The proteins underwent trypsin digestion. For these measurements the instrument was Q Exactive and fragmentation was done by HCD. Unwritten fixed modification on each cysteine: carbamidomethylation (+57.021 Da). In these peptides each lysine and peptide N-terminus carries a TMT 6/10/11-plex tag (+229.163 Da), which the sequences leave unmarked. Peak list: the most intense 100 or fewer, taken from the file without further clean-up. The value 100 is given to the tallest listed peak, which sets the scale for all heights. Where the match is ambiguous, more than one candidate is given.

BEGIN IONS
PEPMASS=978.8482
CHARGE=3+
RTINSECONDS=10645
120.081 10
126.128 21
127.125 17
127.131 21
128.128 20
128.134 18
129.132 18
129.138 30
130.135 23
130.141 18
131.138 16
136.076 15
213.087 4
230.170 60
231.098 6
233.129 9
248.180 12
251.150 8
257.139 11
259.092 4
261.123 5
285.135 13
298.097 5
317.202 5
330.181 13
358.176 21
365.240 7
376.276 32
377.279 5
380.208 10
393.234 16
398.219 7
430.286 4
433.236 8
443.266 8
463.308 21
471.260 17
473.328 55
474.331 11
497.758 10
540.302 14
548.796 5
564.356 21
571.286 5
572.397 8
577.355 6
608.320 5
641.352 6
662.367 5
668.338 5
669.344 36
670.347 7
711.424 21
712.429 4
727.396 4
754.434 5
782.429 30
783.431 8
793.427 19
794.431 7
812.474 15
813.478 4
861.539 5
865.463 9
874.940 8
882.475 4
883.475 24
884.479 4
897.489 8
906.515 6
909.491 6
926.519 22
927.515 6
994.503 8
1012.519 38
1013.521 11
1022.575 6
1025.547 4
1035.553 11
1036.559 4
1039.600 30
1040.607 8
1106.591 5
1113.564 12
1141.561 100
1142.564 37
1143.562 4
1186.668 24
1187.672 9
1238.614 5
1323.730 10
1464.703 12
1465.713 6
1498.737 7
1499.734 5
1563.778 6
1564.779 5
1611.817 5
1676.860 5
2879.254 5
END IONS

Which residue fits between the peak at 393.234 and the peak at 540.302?
With a residue mass of 147.068, phenylalanine (F) matches the gap of 147.068.

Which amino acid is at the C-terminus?
It is lysine (K).

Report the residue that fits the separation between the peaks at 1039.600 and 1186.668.
Gap 147.068: phenylalanine (F), residue mass 147.068.

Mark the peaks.
mz,ion
1141.561,b7
230.170,intact tag
1012.519,b6
1142.564,b7 M+1
669.344,b3
376.276,y1
782.429,b4
129.138,reporter ion
1039.600,y7
1186.668,y8
883.475,b5
130.135,reporter ion
926.519,y6
358.176,internal PPY
711.424,y4
127.131,reporter ion
126.128,reporter ion
463.308,y2
564.356,y3
128.128,reporter ion
129.132,reporter ion
128.134,reporter ion
130.141,reporter ion
471.260,internal PPYI
127.125,reporter ion
131.138,reporter ion
393.234,b1
136.076,imm Y
812.474,y5
540.302,b2
285.135,internal HF
1113.564,a7
1013.521,b6 M+1
257.139,internal HF-28
1323.730,y9
120.081,imm F
865.463,b5-18
1187.672,y8 M+1
233.129,internal PY-28
897.489,y13^2
251.150,internal IH
783.431,b4 M+1
1040.607,y7 M+1
874.940,b12^2
994.503,b6-18
1498.737,b10
670.347,b3 M+1
365.240,a1
398.219,internal IHF
231.098,internal TE
927.515,y6 M+1
909.491,y6-17
641.352,a3
1022.575,y7-17
1611.817,b11
1238.614,b8
662.367,y9^2
754.434,a4
377.279,y1 M+1
1499.734,b10 M+1
261.123,internal PY
608.320,internal PPYIH
1143.562,b7 M+2
213.087,internal TE-18
884.479,b5 M+1
259.092,internal EE
813.478,y5 M+1
712.429,y4 M+1

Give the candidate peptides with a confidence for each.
{"YFEITEEPPYIHFLNTFTSK": "99%"}

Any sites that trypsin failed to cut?
Count: 0.

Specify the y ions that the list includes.
y1, y2, y3, y4, y5, y6, y7, y8, y9 and y13.

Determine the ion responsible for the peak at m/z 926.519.
Peak m/z 926.519 -> y6: the last 6 residues (NTFTSK), charge 1+.